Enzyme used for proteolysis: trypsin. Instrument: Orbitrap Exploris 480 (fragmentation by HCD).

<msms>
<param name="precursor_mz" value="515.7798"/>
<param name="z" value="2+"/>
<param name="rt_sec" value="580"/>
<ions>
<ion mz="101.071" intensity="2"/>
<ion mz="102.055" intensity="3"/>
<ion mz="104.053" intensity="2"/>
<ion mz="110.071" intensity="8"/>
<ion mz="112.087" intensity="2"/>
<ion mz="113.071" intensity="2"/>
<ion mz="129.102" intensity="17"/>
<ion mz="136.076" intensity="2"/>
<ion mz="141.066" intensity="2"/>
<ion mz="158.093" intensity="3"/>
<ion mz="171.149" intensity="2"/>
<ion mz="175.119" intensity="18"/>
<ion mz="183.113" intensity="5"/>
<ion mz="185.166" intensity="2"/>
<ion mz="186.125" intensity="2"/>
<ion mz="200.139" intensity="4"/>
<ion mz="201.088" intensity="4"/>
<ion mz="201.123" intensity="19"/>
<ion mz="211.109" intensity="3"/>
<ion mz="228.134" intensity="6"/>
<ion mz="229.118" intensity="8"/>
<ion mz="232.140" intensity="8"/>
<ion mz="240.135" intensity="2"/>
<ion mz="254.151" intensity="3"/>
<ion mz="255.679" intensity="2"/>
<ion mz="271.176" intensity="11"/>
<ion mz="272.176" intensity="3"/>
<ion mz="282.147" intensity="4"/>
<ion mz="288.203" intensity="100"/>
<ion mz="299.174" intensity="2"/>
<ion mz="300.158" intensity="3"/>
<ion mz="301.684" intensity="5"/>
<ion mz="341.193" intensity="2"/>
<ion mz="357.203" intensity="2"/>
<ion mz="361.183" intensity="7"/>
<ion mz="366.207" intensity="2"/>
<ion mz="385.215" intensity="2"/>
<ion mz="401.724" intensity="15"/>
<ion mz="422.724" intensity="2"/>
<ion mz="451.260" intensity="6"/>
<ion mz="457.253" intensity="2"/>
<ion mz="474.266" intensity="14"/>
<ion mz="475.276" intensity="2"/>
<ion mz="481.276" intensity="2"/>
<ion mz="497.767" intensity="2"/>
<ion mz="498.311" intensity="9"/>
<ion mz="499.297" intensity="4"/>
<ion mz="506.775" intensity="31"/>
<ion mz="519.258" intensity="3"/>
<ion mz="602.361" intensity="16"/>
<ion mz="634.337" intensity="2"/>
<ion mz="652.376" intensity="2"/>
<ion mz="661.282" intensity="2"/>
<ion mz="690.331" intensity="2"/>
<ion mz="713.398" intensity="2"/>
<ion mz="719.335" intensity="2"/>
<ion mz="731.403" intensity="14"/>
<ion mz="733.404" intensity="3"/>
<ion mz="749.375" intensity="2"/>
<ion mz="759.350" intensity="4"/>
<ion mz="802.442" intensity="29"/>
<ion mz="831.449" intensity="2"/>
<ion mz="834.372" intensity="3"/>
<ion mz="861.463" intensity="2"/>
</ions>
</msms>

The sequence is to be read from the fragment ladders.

Precursor: m/z 515.7798; charge: 2+; neutral mass: 1029.545 Da.

y-ion ladder, read starting at the C-terminus, from H2O plus a proton (19.018):
y1 175.119: +156.101 = R
y2 232.140: +57.021 = G
y3 361.183: +129.043 = E
y4 474.266: +113.083 = L/I
y5 602.361: +128.095 = K
y6 731.403: +129.042 = E
y7 802.442: +71.039 = A
From the end of the y ladder to the whole peptide (MH+): 228.11 = a gap that could be D + L/I, or E + V, or M + P

b ions read from the N-terminal end; the starting point is a proton (1.007):
b2 229.118: +228.111 = a gap that could be D + L/I, or E + V, or M + P
b3 300.158: +71.040 = A

That gives (228.111 Da)AEKLEGR; these steps do not settle the rest. L is written for L/I.

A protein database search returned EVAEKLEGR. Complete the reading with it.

The gap of 228.111 is EV, calculated 228.111.
Its calculated mass is 1029.545 Da, and the precursor gives 1029.545.

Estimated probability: 99%
Annotation: 102.055 (a1); 112.087 (R-NH3 immonium); 158.093 (y1-NH3); 175.119 (y1); 201.088 (internal AE); 201.123 (a2); 211.109 (b2-H2O); 229.118 (b2); 232.140 (y2); 282.147 (b3-H2O); 300.158 (b3); 301.684 (y5++); 357.203 (y6-H2O++); 361.183 (y3); 366.207 (y6++); 401.724 (y7++); 451.260 (y8++); 474.266 (y4); 506.775 (precursor-H2O++); 602.361 (y5); 713.398 (y6-H2O); 731.403 (y6); 802.442 (y7)